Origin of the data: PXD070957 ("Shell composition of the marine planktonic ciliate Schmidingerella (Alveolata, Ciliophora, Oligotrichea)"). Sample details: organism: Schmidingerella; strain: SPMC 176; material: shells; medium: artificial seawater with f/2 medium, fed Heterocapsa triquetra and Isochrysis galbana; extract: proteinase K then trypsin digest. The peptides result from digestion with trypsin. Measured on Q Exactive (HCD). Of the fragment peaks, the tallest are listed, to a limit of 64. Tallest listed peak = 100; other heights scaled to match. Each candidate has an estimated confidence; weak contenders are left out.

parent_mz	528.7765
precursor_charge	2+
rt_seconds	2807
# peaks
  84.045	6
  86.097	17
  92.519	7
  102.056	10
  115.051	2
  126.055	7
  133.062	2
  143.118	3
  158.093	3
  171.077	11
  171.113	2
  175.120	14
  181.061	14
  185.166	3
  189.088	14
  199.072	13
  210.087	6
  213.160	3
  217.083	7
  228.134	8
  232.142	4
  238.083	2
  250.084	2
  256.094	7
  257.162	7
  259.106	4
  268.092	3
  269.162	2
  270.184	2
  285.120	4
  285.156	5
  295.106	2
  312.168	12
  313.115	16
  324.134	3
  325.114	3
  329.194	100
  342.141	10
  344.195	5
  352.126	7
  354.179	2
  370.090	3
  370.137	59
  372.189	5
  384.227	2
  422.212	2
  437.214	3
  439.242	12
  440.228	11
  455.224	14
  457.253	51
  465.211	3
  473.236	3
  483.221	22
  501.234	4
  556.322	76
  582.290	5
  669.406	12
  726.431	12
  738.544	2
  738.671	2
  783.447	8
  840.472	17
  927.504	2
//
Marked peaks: [(84.045, "immonium E-H2O"), (86.097, "immonium L/I"), (102.056, "a1"), (115.051, "int. GG"), (143.118, "int. GL-CO"), (158.093, "y1-NH3"), (171.113, "int. GL"), (175.120, "y1"), (185.166, "int. LV-CO"), (189.088, "a2"), (199.072, "b2-H2O"), (213.160, "int. LV"), (217.083, "b2"), (228.134, "int. VQ"), (232.142, "y2"), (256.094, "b3-H2O"), (259.106, "int. SGGG"), (270.184, "int. GLV"), (285.156, "int. GGGL"), (312.168, "y3-NH3"), (313.115, "b4-H2O"), (329.194, "y3"), (370.137, "b5-H2O"), (439.242, "y4-H2O"), (440.228, "y4-NH3"), (457.253, "y4"), (473.236, "a6"), (483.221, "b6-H2O"), (501.234, "b6"), (556.322, "y5"), (582.290, "b7-H2O"), (669.406, "y6"), (726.431, "y7"), (783.447, "y8"), (840.472, "y9"), (927.504, "y10")]
What it could be:
1. ESGGGLVQPGR (confidence 0.99)
PTMs: none | Observed mass: 1055.538 Da | Residues the ladder does not order: none